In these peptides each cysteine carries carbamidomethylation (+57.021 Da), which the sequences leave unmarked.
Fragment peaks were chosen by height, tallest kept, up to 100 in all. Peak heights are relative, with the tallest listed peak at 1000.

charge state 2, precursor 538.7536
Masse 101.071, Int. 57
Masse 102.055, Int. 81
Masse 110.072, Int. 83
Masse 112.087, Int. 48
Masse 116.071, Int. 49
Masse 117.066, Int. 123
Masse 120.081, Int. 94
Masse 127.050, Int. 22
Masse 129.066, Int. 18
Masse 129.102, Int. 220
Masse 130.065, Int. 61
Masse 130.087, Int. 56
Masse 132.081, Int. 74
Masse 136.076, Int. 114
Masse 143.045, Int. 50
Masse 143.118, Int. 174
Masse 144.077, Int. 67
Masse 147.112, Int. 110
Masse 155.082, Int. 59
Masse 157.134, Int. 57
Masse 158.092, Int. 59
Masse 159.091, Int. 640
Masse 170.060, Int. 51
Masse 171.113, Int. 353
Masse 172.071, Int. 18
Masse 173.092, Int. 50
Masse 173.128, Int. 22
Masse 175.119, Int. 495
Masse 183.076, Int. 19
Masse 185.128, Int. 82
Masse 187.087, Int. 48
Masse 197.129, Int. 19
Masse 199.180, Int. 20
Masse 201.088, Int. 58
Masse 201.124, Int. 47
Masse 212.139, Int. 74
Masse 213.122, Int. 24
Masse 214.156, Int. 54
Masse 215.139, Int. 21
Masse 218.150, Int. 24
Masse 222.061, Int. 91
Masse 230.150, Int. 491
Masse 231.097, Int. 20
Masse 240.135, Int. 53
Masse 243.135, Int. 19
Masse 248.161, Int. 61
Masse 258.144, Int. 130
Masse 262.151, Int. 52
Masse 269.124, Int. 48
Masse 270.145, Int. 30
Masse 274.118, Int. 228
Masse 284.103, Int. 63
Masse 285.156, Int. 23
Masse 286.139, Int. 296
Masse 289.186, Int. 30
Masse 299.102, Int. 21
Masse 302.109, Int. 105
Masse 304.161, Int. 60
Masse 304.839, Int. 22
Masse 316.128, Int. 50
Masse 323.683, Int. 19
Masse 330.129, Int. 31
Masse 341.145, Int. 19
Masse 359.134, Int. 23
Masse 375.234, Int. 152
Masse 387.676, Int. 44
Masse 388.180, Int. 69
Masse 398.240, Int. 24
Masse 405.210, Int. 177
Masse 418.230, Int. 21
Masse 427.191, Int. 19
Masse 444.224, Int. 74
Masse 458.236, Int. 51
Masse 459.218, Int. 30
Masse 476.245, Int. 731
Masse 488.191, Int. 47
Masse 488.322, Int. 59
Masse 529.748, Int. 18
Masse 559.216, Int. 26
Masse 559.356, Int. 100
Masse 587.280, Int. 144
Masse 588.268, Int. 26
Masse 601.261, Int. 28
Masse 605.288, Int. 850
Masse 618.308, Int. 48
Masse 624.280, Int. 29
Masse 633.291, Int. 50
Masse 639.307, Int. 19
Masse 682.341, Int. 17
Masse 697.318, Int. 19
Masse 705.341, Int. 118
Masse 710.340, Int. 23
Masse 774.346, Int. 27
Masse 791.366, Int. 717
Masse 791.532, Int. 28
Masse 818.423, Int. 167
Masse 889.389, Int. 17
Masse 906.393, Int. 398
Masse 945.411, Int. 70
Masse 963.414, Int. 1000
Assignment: LGDWEATER
Probability correct: 0.99
Error: -0.7 ppm
Bonds covered: 8 of 8
From protein: L-xylulose reductase (DCXR, Q7Z4W1)
Observed mass: 1075.493 Da
Residues the ladder does not order: none
Annotation:
* 963.414 = y8
* 605.288 = y5
* 476.245 = y4
* 791.366 = y6
* 159.091 = immonium W
* 175.119 = y1
* 906.393 = y7
* 171.113 = b2
* 286.139 = b3
* 405.210 = y3
* 143.118 = a2
* 587.280 = y5-H2O
* 258.144 = a3
* 102.055 = immonium E
* 945.411 = y8-H2O
* 388.180 = y3-NH3
* 304.161 = y2
* 158.092 = y1-NH3
* 155.082 = int. AT-H2O
* 201.088 = int. EA
* 458.236 = y4-H2O
* 173.092 = int. AT
* 316.128 = int. WE
* 112.087 = immonium R-NH3
* 387.676 = y6-NH3++
* 459.218 = y4-NH3
* 601.261 = b5
* 774.346 = y6-NH3
* 359.134 = int. GDW
* 231.097 = int. TE
* 183.076 = int. EA-H2O
* 529.748 = precursor-H2O++

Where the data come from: The analysed material came from Homo sapiens. Sample details: material: liver tissue; method: LC-MS/MS, Q Exactive HF. Fragmentation mode: HCD.